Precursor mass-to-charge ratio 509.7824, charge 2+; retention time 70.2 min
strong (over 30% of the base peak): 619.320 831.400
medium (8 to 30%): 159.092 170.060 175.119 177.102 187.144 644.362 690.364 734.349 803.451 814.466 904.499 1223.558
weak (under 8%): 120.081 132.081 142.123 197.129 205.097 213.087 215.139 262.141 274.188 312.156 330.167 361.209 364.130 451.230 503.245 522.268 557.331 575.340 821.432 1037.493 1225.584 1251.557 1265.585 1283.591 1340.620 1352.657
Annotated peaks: y5 (557.331), y6 +S (644.362), y8 +GL (814.466), b2 +GF (205.097), a2 (177.102), Imm-F (120.081)
Suggested sequence: GFGLSPDVVK (highly likely, 90%)
Mods: none | Elemental formula: C47H75N11O14 | Theoretical neutral mass: 1017.5495 Da | Precursor mass error: +0.7 ppm | Matched intensity: 10% | Backbone bonds with an ion: 3 of 9 | Source protein: aconitate hydratase (g.43135, A0A1B6FJ31) | Neutral mass: 1017.550 Da | Order taken from the database: G1-F2, G3-L4, P6-K10
Probably co-isolated: ITLDTIVDK (2+), giving b2 (215.139), y2 (262.141), y3 (361.209), y5 (575.340), y6 (690.364), y7 (803.451), y8 (904.499)

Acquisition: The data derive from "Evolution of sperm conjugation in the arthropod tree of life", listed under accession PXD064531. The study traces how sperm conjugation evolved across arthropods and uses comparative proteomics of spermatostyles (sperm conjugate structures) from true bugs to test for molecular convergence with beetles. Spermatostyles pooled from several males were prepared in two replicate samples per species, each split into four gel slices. Sample conditions: organism: Cuerna striata; material: spermatostyles (pooled from several males); extract: SDS-PAGE gel slice, in-gel tryptic digest; fraction: gel slice 2. Cleavage enzyme: trypsin. Run on Orbitrap Fusion Lumos.